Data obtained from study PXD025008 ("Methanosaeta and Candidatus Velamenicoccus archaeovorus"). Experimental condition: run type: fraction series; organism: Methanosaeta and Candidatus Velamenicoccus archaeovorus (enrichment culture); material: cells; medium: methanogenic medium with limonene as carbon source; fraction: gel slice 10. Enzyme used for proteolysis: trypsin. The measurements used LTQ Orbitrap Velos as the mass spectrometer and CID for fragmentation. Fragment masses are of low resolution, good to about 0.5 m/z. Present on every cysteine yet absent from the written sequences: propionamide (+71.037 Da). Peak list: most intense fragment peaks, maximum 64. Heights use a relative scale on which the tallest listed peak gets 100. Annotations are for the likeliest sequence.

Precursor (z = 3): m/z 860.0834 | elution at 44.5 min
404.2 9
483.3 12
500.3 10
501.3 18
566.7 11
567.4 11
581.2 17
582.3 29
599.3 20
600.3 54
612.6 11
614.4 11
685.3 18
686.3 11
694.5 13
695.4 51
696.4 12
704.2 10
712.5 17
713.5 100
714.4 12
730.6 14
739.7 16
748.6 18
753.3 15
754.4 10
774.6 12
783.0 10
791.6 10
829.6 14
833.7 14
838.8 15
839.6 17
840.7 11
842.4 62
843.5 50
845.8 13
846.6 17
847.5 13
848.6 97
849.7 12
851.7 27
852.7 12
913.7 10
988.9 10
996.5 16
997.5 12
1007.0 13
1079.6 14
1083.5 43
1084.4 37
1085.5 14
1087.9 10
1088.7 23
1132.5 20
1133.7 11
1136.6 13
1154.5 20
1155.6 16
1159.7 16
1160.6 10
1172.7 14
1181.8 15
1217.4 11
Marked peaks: y3 (404.2) | y4 (567.4) | y6 (753.3) | y8 (996.5) | y9 (1083.5) | y10 (1154.5) | b15^2+ (748.6) | b18^2+ (913.7) | y8 M+1 (997.5) | y9 M+1 (1084.4) | y10 M+1 (1155.6)
Possible identities:
  LKETGGVSYTVSTTASQDDAYWAK: fairly high
PTMs: none | Formula: C113H172N28O41 | Error: +1.9 ppm | Intensity explained: 16% | Backbone bonds with an ion: 6 of 23 | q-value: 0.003